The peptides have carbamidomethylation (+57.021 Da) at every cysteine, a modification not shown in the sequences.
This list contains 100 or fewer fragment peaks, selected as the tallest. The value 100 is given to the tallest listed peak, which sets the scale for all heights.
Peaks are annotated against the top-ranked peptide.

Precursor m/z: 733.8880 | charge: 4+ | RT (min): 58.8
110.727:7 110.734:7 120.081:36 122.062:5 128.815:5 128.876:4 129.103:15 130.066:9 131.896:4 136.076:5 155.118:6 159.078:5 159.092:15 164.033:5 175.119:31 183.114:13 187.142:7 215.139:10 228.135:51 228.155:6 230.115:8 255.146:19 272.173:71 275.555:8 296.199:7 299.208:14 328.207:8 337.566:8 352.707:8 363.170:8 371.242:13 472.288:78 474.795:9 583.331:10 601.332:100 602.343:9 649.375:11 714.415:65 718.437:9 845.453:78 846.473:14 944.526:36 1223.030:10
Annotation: y1 +R (175.119); y2 +P (272.173); y3 +V (371.242); y4 +T (472.288); y5 +E (601.332); y6 +L (714.415); y7 +M (845.453); y8 +V (944.526); b3 +AGV (228.135); y2-NH3 (255.146); int(TG) (159.078); int(TL) (215.139); int(QT) (230.115); imm F (120.081); imm W (159.092)
ID: AGVVSTGLIQNGDWTFQTLVMLETVPR, probability 90%
Modifications: none
Molecular formula: C131H210N34O40S
Precursor mass error: +2.2 ppm
Measured neutral mass: 2931.523 Da
Order not fixed by the main ion series: A1-V3, V4-L19

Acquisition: The sample is from Homo sapiens. The sample was digested using trypsin. Ions fragmented via HCD.